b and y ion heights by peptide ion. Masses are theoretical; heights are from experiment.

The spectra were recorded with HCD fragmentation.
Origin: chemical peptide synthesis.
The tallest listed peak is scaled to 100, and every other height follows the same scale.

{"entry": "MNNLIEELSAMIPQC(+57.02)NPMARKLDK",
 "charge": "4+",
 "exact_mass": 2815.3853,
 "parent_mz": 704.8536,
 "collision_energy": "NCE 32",
 "data": [[147.113, 2.83, "y1"], [246.091, 2.32, "b2"], [360.134, 5.04, "b3"], [375.224, 1.61, "y3"], [473.218, 4.98, "b4"], [486.583, 11.55, "y12+++"], [586.302, 4.53, "b5"], [616.816, 2.28, "y10++"], [680.845, 2.92, "y11++"], [715.344, 3.97, "b6"], [729.371, 100.00, "y12++"], [785.913, 12.52, "y13++"], [844.387, 9.26, "b7"], [851.433, 12.51, "y14++"], [852.425, 7.17, "b22+++"], [886.952, 9.78, "y15++"], [930.468, 12.60, "y16++"], [958.550, 4.11, "y8"], [987.010, 1.94, "y17++"], [1115.540, 2.78, "b10"], [1232.624, 4.12, "y10"], [1457.735, 5.95, "y12"]]}

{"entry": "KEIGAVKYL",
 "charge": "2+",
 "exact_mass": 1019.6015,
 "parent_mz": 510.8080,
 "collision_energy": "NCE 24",
 "data": [[132.102, 4.68, "y1"], [258.145, 7.78, "b2"], [295.165, 67.97, "y2"], [363.729, 1.89, "b7++"], [371.229, 15.45, "b3"], [423.260, 20.87, "y3"], [428.250, 4.14, "b4"], [445.261, 100.00, "b8++"], [499.287, 10.73, "b5"], [522.329, 9.88, "y4"], [593.366, 3.56, "y5"], [598.356, 44.36, "b6"], [650.387, 26.49, "y6"], [726.451, 75.98, "b7"], [763.471, 48.27, "y7"], [889.514, 4.68, "b8"], [892.514, 41.21, "y8"]]}

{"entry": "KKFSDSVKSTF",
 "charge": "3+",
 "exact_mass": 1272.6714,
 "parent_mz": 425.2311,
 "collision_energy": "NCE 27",
 "data": [[129.102, 62.70, "b2++"], [166.086, 100.00, "y1"], [246.152, 1.32, "b4++"], [257.197, 4.97, "b2"], [267.134, 9.35, "y2"], [291.168, 4.31, "y5++"], [303.666, 10.52, "b5++"], [334.684, 2.51, "y6++"], [347.182, 4.35, "b6++"], [396.716, 3.05, "b7++"], [460.764, 5.97, "b8++"], [482.261, 69.19, "y4"], [491.298, 5.68, "b4"], [504.280, 9.17, "b9++"], [554.803, 25.49, "b10++"], [573.295, 11.60, "y10++"], [581.329, 25.51, "y5"], [606.325, 7.14, "b5"], [668.361, 27.42, "y6"], [693.357, 9.95, "b6"], [783.388, 3.88, "y7"], [792.425, 15.47, "b7"], [870.420, 2.53, "y8"], [920.520, 3.02, "b8"]]}

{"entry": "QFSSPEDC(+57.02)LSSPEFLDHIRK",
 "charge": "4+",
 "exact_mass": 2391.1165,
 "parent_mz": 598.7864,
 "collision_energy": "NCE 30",
 "data": [[147.113, 3.21, "y1"], [276.134, 6.99, "b2"], [277.182, 1.87, "y4++"], [303.214, 4.46, "y2"], [363.166, 3.04, "b3"], [385.549, 5.73, "y9+++"], [414.559, 0.96, "y10+++"], [416.298, 3.50, "y3"], [450.198, 13.78, "b4"], [464.772, 4.97, "y7++"], [529.293, 2.50, "y8++"], [534.608, 2.39, "y13+++"], [547.251, 4.23, "b5"], [553.357, 17.22, "y4"], [577.819, 74.61, "y9++"], [621.336, 32.64, "y10++"], [648.316, 6.45, "y16+++"], [664.852, 100.00, "y11++"], [668.384, 10.06, "y5"], [676.294, 12.21, "b6"], [721.394, 28.42, "y12++"], [781.468, 6.85, "y6"], [791.321, 6.91, "b7"], [801.409, 9.33, "y13++"], [858.922, 7.41, "y14++"], [928.536, 8.11, "y7"], [951.351, 7.31, "b8"], [1057.579, 2.50, "y8"], [1154.632, 7.37, "y9"], [1241.664, 1.00, "y10"], [1328.696, 1.79, "y11"]]}

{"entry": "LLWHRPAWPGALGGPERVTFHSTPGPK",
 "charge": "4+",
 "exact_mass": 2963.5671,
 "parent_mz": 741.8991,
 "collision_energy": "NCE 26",
 "data": [[147.113, 13.62, "y1"], [227.175, 16.26, "b2"], [244.166, 8.61, "y2"], [301.187, 5.26, "y3"], [398.240, 22.35, "y4"], [499.287, 5.50, "y5"], [530.796, 40.50, "b8++"], [560.634, 6.48, "y16+++"], [584.313, 6.62, "y17+++"], [607.833, 9.89, "b10++"], [635.671, 100.00, "y19+++"], [643.351, 26.61, "b11++"], [697.697, 7.66, "y20+++"], [699.893, 15.03, "b12++"], [726.883, 13.93, "y13++"], [755.394, 8.95, "y14++"], [783.905, 61.87, "y15++"], [805.761, 17.68, "y23+++"], [840.447, 30.81, "y16++"], [851.447, 62.89, "y24+++"], [875.965, 20.63, "y17++"], [904.476, 31.13, "y18++"], [913.474, 97.36, "y25+++"], [953.003, 47.17, "y19++"], [1060.584, 31.42, "b8"]]}

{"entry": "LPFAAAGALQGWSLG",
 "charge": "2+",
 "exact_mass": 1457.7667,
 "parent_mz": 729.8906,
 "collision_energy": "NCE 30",
 "data": [[189.123, 74.22, "y2"], [211.144, 18.59, "b2"], [276.155, 30.93, "y3"], [358.213, 24.05, "b3"], [429.250, 100.00, "b4"], [500.287, 15.78, "b5"], [571.324, 28.20, "b6"], [699.382, 100.00, "b8"], [812.466, 60.21, "b9"], [940.525, 49.39, "b10"], [997.547, 62.94, "b11"]]}

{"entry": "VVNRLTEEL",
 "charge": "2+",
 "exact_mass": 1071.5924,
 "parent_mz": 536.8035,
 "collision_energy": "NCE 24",
 "data": [[132.102, 43.51, "y1"], [199.144, 39.04, "b2"], [261.145, 21.98, "y2"], [313.187, 2.32, "b3"], [342.214, 1.71, "b6++"], [390.187, 10.54, "y3"], [406.735, 11.47, "b7++"], [469.288, 10.19, "b4"], [471.256, 64.26, "b8++"], [487.269, 3.91, "y8++"], [491.235, 8.34, "y4"], [582.372, 26.93, "b5"], [604.319, 2.87, "y5"], [683.420, 44.73, "b6"], [760.420, 5.08, "y6"], [812.462, 93.60, "b7"], [874.463, 97.71, "y7"], [941.505, 100.00, "b8"], [973.531, 14.54, "y8"]]}

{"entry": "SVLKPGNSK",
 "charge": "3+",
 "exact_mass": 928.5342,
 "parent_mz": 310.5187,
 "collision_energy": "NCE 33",
 "data": [[147.113, 40.72, "y1"], [187.108, 9.94, "b2"], [234.145, 15.75, "y2"], [251.635, 8.53, "y5++"], [348.188, 13.67, "y3"], [405.209, 17.38, "y4"], [502.262, 100.00, "y5"]]}

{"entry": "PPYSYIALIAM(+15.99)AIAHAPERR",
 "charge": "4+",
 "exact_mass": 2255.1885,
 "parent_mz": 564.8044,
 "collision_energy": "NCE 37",
 "data": [[175.119, 32.42, "y1"], [331.220, 21.66, "y2"], [358.176, 22.11, "b3"], [383.209, 14.01, "y6++"], [418.728, 20.03, "y7++"], [445.208, 17.29, "b4"], [475.270, 23.95, "y8++"], [510.789, 66.89, "y9++"], [557.315, 11.32, "y4"], [584.306, 34.45, "y10++"], [608.271, 42.58, "b5"], [619.825, 84.03, "y11++"], [628.353, 8.77, "y5"], [676.367, 41.58, "y12++"], [721.356, 56.20, "b6"], [732.909, 12.84, "y13++"], [765.411, 9.33, "y6"], [768.427, 9.34, "y14++"], [792.393, 100.00, "b7"], [905.477, 57.23, "b8"], [1018.561, 8.28, "b9"]]}

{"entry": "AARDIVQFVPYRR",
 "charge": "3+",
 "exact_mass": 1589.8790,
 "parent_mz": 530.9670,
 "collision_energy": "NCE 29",
 "data": [[143.081, 4.53, "b2"], [166.114, 1.36, "y2++"], [175.119, 43.19, "y1"], [296.172, 51.03, "y4++"], [299.183, 4.82, "b3"], [313.685, 6.25, "b6++"], [331.220, 1.18, "y2"], [345.706, 10.28, "y5++"], [377.714, 34.13, "b7++"], [414.210, 9.07, "b4"], [419.240, 6.04, "y6++"], [451.248, 27.34, "b8++"], [483.269, 6.82, "y7++"], [494.283, 3.00, "y3"], [500.782, 5.14, "b9++"], [527.294, 9.91, "b5"], [532.804, 8.83, "y8++"], [549.309, 4.30, "b10++"], [589.346, 59.81, "y9++"], [591.336, 100.00, "y4"], [626.362, 19.08, "b6"], [646.859, 17.31, "y10++"], [708.891, 16.20, "b12++"], [754.421, 32.50, "b7"], [837.473, 3.58, "y6"], [901.489, 30.71, "b8"], [1000.557, 8.51, "b9"]]}

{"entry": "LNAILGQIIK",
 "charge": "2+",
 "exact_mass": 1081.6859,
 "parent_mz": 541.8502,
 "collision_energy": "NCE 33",
 "data": [[147.113, 8.50, "y1"], [228.134, 74.51, "b2"], [260.197, 11.09, "y2"], [299.171, 100.00, "b3"], [336.226, 0.65, "y6++"], [373.281, 7.50, "y3"], [392.768, 0.68, "y7++"], [412.255, 24.80, "b4"], [501.340, 2.51, "y4"], [525.340, 6.30, "b5"], [558.361, 31.15, "y5"], [582.361, 0.09, "b6"], [671.445, 51.42, "y6"], [710.420, 1.14, "b7"], [784.529, 19.19, "y7"], [823.504, 0.51, "b8"], [855.566, 27.12, "y8"], [936.588, 0.13, "b9"], [969.609, 8.02, "y9"]]}

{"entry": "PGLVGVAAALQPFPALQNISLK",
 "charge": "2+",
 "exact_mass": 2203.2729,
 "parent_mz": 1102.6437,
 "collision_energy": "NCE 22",
 "data": [[147.113, 1.19, "y1"], [260.197, 1.95, "y2"], [268.166, 2.47, "b3"], [347.229, 13.62, "y3"], [367.234, 8.56, "b4"], [424.255, 5.66, "b5"], [460.313, 1.90, "y4"], [523.324, 20.00, "b6"], [574.356, 5.30, "y5"], [594.361, 17.71, "b7"], [665.398, 22.06, "b8"], [702.414, 5.46, "y6"], [736.435, 29.61, "b9"], [815.499, 2.15, "y7"], [849.519, 45.61, "b10"], [919.530, 1.14, "y18++"], [977.578, 94.73, "b11"], [983.588, 15.00, "y9"], [1130.657, 2.80, "y10"], [1221.699, 8.80, "b13"], [1227.710, 100.00, "y11"], [1355.768, 22.25, "y12"], [1389.789, 1.44, "b15"], [1468.852, 13.23, "y13"], [1502.873, 1.57, "b16"], [1539.889, 8.01, "y14"], [1610.927, 6.65, "y15"], [1630.932, 1.27, "b17"], [1681.964, 5.47, "y16"], [1838.053, 1.41, "y18"], [1858.058, 1.65, "b19"]]}

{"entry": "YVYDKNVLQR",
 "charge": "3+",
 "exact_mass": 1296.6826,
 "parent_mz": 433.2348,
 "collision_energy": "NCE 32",
 "data": [[175.119, 36.87, "y1"], [208.634, 1.45, "y3++"], [263.139, 14.65, "b2"], [303.178, 27.00, "y2"], [379.238, 28.08, "y6++"], [416.262, 59.52, "y3"], [436.751, 22.80, "y7++"], [515.330, 56.69, "y4"], [518.283, 35.79, "y8++"], [567.817, 10.96, "y9++"], [629.373, 100.00, "y5"], [757.468, 36.50, "y6"], [783.367, 3.01, "b6"], [872.495, 35.21, "y7"], [1035.558, 4.92, "y8"]]}